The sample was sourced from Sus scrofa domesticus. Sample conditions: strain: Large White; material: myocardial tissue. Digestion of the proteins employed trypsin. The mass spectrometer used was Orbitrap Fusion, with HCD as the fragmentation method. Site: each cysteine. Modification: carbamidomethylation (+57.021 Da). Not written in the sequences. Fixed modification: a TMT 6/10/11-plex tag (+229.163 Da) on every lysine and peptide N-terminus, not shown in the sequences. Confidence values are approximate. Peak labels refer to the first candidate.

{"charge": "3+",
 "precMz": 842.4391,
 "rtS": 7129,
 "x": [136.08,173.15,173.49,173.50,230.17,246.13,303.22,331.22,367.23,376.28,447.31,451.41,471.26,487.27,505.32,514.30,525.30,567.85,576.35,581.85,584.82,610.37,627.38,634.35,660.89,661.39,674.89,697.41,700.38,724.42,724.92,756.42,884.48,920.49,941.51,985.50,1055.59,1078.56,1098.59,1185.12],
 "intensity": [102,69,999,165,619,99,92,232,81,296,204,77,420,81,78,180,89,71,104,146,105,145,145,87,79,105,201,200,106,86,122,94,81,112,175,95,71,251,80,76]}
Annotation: {"136.08": "imm(Y)", "230.17": "whole tag", "367.23": "b1", "376.28": "y1", "447.31": "y2", "471.26": "b6 2+", "514.30": "b2", "584.82": "b8 2+", "610.37": "y3", "627.38": "b3", "634.35": "b9 2+", "697.41": "y4", "756.42": "b4", "884.48": "b5", "941.51": "b6", "985.50": "y6", "1098.59": "y7"}
Rank 1: HFIEQGINVCLCQSYAK
Reliability: 0.99
Next best: none in contention
Elemental formula: C106[13C]8H179N27[15N]2O31S2
Monoisotopic mass: 2524.2972 Da
Cleavages seen: 14 of 16
Measured neutral mass: 2524.295 Da